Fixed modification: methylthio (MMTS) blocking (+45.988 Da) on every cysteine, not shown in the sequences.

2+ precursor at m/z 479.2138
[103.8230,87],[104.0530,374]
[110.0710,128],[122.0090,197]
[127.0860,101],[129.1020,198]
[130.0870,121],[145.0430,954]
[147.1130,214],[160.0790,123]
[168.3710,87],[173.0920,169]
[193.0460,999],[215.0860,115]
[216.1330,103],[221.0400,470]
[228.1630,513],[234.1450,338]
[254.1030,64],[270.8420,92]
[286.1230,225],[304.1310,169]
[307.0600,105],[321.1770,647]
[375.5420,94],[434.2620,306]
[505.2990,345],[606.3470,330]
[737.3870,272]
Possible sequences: {"CAMTALSSK": 0.99}
Mods: only the fixed ones | Formula: C37H68N10O13S3 | Monoisotopic mass: 956.4129 Da | Precursor error: +0.1 ppm | Bonds covered: 7 of 8 | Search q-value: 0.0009 | Protein match: T-complex protein 1 subunit eta (CCT7, Q99832) | Species: Homo sapiens | Precursor neutral mass: 956.413 Da | Order not shown by the fragments: C1-A2
Peaks accounted for:
m/z 193.0460: a2
m/z 321.1770: y3
m/z 221.0400: b2
m/z 104.0530: imm. M
m/z 505.2990: y5
m/z 234.1450: y2
m/z 606.3470: y6
m/z 434.2620: y4
m/z 737.3870: y7
m/z 286.1230: int. AMT-H2O
m/z 147.1130: y1
m/z 129.1020: y1-H2O
m/z 122.0090: a1
m/z 304.1310: int. AMT
m/z 173.0920: int. TA
m/z 130.0870: y1-NH3
m/z 216.1330: y2-H2O

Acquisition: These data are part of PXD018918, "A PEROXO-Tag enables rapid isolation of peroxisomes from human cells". The origin of the sample is Homo sapiens. Sample details: strain: HEK293T; material: whole-cell lysate; extract: none (whole-cell digest); pool: Control-PEROXO and HA-PEROXO cells combined, high pH fractionated. The sample was digested using trypsin. The experiment used Q Exactive HF-X as its mass spectrometer.